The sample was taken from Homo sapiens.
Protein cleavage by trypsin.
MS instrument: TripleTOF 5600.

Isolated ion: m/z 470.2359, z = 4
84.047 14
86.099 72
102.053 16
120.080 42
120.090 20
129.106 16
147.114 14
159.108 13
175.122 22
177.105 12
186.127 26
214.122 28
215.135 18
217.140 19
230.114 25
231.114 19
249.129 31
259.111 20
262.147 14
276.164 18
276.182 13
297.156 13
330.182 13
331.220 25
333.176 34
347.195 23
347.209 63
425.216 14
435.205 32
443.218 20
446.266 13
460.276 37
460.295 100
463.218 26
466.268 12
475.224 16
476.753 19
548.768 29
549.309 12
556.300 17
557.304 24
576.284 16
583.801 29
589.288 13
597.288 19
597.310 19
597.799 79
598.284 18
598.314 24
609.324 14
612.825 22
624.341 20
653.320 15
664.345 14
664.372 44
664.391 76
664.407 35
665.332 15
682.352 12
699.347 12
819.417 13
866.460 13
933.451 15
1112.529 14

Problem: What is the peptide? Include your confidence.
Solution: {"NVTQIEPFC[Carbamidomethyl]LETDRR": "confident, 99%"}

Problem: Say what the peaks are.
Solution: 86.10 immonium L/I | 120.08 immonium F | 175.12 y1 | 186.13 a2 | 214.12 b2 | 297.16 b3-H2O | 331.22 y2 | 425.22 b4-H2O | 443.22 b4 | 475.22 y7^2+ | 548.77 y8^2+ | 556.30 b5 | 597.29 y9^2+

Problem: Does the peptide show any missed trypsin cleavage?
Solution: The missed-cleavage count is 1, with no cut after R14.

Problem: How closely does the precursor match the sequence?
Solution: The deviation from the calculated m/z of 470.2348 is +2.3 ppm.